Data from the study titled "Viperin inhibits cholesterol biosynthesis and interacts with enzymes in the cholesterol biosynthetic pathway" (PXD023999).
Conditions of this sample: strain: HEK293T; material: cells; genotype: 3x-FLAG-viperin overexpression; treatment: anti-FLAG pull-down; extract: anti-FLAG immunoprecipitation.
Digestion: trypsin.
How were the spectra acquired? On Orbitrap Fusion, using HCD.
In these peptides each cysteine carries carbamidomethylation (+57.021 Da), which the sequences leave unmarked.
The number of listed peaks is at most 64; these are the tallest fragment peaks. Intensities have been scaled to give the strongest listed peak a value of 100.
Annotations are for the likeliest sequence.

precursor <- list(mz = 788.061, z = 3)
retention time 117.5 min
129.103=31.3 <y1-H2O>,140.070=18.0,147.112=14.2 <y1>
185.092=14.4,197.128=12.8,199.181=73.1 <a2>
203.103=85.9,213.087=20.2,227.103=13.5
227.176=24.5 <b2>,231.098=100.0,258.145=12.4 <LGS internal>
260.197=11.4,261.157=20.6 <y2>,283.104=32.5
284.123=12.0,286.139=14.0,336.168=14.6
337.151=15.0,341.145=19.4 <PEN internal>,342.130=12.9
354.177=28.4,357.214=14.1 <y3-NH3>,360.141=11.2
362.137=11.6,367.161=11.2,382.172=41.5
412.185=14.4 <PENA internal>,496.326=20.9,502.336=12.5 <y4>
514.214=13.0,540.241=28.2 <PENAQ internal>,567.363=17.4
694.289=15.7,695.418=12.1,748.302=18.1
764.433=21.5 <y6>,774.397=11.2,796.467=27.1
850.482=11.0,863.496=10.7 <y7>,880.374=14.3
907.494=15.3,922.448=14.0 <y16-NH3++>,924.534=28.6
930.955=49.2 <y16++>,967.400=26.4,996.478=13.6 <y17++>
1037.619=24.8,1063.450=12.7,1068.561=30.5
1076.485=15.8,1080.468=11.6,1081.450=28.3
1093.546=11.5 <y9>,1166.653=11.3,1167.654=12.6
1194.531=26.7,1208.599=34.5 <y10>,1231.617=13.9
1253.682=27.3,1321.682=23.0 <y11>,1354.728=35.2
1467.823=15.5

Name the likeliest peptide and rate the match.
LLGSMPENAQIDDDVFDKINK
Certainty: near certain, 99%
Probably mixed in: TEETATEMLTSELQTQAHVIK, charge 3, m/z 787.39; its peaks: 231.098 = b2; 260.197 = y2; 360.141 = b3; 496.326 = y4; 567.363 = y5; 695.418 = y6; 796.467 = y7; 924.534 = y8; 1037.619 = y9; 1166.653 = y10; 1194.531 = b11; 1253.682 = y11; 1354.728 = y12; 1467.823 = y13